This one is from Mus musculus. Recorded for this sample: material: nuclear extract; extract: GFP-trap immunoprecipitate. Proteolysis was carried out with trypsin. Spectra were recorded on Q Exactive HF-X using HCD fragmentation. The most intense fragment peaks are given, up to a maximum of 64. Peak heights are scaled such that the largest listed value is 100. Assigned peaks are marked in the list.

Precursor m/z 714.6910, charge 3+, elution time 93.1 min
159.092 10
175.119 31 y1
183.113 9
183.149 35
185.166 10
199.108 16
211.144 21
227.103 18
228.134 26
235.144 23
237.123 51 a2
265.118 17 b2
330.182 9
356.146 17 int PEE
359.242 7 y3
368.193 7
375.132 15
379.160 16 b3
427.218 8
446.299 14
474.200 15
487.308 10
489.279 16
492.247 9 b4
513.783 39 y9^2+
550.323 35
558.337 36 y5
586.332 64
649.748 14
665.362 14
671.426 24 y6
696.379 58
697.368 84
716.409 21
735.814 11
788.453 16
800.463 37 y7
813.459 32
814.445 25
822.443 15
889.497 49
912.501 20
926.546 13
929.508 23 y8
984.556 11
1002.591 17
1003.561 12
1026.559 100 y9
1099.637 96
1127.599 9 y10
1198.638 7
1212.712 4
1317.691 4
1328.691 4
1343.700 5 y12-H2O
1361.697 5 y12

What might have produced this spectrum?
TYNISAMSFTPEELAQALR
Est. probability: 0.99

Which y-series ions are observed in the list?
y1, y3, y5, y6, y7, y8, y9, y10 and y12.

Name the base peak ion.
m/z 1026.559 corresponds to y9, i.e. the last 9 residues (PEELAQALR), charge 1+.

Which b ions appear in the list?
b2, b3 and b4.

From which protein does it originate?
L-threonine 3-dehydrogenase, mitochondrial (Tdh, Q8K3F7), residues 290 to 308.